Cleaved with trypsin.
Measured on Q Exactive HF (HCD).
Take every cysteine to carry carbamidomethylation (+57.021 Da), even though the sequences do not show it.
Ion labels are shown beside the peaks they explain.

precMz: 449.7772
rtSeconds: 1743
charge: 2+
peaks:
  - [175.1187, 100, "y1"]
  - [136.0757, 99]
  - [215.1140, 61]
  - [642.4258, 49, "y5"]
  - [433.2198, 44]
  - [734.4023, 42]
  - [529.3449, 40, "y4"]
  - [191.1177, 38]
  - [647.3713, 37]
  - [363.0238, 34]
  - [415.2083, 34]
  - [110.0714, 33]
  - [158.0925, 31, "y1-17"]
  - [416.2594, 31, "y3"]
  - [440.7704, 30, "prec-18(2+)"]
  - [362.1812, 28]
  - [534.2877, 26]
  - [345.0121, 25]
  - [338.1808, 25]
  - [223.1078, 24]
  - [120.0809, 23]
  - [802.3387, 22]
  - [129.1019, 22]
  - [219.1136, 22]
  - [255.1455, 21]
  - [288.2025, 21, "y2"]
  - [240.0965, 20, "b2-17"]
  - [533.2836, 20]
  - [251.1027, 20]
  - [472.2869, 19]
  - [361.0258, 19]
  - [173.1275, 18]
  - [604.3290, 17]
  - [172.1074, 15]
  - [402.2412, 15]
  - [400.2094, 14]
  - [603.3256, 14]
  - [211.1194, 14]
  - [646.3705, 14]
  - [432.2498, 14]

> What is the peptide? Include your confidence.
QQLLQLR (98%)

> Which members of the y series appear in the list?
y1, y2, y3, y4 and y5.

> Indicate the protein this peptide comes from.
Cingulin (CGN, F1MYN2), residues 596 to 602.